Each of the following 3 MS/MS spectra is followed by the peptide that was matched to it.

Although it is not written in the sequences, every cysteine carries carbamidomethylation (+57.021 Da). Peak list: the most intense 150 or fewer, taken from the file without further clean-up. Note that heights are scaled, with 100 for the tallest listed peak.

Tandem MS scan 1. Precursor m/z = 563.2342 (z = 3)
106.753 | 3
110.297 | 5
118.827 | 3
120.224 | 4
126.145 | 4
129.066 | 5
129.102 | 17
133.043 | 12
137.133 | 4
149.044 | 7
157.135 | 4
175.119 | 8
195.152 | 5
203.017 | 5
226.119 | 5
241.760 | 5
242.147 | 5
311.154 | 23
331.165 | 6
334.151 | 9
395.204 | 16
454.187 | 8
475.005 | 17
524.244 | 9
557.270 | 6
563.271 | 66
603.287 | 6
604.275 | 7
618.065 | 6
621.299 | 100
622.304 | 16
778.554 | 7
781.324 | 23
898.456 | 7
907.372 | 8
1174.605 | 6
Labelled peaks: 133.043 imm(C(cam)), 175.119 y1, 311.154 y5^2, 395.204 y3, 454.187 b7^2, 524.244 y4, 603.287 y5-H2O, 604.275 y5-NH3, 621.299 y5, 622.304 y5 13C, 781.324 y6, 907.372 b7
Candidate: VKM(ox)DCQECPEGYR
Match probability: 90%
Calculated mass: 1686.6800 Da
Share of listed intensity explained: 53%
Backbone bonds with an ion: 5 of 12
Observed mass: 1686.681 Da

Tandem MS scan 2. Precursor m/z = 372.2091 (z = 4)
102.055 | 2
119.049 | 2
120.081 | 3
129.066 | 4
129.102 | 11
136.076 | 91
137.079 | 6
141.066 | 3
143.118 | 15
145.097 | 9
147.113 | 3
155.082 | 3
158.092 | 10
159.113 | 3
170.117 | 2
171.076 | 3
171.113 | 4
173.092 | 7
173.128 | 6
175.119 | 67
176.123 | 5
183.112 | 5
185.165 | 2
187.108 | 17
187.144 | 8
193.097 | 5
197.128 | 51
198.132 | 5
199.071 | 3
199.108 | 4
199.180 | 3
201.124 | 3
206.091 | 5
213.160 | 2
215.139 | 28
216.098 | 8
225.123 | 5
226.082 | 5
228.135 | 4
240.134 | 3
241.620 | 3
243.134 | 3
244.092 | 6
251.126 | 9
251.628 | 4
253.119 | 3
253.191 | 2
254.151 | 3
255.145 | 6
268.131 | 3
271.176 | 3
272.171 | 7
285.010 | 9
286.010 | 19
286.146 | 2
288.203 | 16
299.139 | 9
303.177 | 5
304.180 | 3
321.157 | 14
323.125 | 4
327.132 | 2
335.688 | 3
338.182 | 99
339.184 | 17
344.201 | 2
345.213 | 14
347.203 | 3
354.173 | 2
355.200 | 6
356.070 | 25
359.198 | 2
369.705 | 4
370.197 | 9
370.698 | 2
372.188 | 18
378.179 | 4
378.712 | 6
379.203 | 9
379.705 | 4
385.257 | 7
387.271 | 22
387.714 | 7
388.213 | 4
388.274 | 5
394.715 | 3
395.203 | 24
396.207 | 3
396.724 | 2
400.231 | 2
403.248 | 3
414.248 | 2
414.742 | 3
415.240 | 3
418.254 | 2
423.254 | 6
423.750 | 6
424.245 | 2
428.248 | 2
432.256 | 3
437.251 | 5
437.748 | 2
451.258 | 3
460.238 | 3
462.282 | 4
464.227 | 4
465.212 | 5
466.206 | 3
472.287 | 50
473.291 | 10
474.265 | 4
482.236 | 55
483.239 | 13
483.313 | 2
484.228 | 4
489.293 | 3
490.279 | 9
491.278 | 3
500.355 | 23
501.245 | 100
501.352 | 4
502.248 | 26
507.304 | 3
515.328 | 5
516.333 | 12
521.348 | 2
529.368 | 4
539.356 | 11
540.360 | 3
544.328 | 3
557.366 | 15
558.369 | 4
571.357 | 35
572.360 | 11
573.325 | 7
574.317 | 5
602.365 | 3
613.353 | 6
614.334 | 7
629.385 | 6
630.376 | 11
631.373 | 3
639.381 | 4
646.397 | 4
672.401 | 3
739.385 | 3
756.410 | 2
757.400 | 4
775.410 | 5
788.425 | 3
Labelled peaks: 120.081 b2-H2O^2, 136.076 imm(Y), 137.079 imm(Y) 13C, 158.092 y1-NH3, 175.119 y1, 176.123 y1 13C, 240.134 b2-NH3, 241.620 y4^2, 321.157 y2-NH3, 338.182 y2, 339.184 y2 13C, 344.201 b6-H2O^2, 378.179 y3-NH3, 387.714 b7-H2O^2, 388.213 b7-H2O^2 13C, 395.203 y3, 396.207 y3 13C, 396.724 b7^2, 437.251 b8-H2O^2, 437.748 b8-H2O^2 13C, 464.227 y4-H2O, 465.212 y4-NH3, 482.236 y4, 483.239 y4 13C, 489.293 b4-H2O, 490.279 b4-NH3, 491.278 b4-NH3 13C, 507.304 b4, 775.410 b7-NH3
Candidate: QKIHPTSVISGYR
Match probability: 90%
Calculated mass: 1484.8100 Da
Share of listed intensity explained: 33%
Backbone bonds with an ion: 6 of 12
Observed mass: 1484.807 Da

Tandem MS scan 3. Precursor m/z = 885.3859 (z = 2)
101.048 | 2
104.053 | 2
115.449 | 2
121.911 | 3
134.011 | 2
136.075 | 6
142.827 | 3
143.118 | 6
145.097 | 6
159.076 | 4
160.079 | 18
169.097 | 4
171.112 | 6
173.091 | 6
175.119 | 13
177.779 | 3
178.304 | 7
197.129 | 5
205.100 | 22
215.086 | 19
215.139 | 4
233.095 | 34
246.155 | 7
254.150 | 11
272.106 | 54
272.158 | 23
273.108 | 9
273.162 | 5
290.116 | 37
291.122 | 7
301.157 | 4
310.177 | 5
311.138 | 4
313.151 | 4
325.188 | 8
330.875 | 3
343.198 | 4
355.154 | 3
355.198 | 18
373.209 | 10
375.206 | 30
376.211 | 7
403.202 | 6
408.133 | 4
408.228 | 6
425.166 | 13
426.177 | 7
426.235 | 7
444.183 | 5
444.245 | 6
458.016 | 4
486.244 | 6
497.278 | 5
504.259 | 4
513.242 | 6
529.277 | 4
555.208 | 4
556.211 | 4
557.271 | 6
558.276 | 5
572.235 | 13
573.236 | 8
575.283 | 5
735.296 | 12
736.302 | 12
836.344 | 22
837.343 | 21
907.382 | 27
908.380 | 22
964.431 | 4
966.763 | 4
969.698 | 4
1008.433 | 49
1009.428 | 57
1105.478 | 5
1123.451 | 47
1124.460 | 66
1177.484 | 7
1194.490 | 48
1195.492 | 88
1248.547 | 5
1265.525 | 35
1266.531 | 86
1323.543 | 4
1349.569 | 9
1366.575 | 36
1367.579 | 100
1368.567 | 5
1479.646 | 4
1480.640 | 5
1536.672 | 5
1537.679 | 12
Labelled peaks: 104.053 imm(M), 175.119 y1, 205.100 a2, 215.086 b2-H2O, 233.095 b2, 557.271 b4-H2O, 575.283 b4, 1009.428 y8, 1123.451 b8, 1177.484 y9-H2O, 1195.492 y9, 1537.679 y11
Candidate: TMRWWSDCTANWR
Match probability: 85%
Calculated mass: 1768.7562 Da
Share of listed intensity explained: 23%
Backbone bonds with an ion: 5 of 12
Observed mass: 1768.757 Da

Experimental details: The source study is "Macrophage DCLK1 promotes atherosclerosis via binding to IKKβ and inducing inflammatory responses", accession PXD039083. The sample analysed here came from Homo sapiens. Sample conditions: strain: HEK293T; material: cell lysate immunoprecipitate; genotype: Flag-DCLK1 overexpression; extract: co-immunoprecipitation. Cleaved with trypsin. The peptide ions were fragmented by HCD; the mass spectrometer was Q Exactive Plus.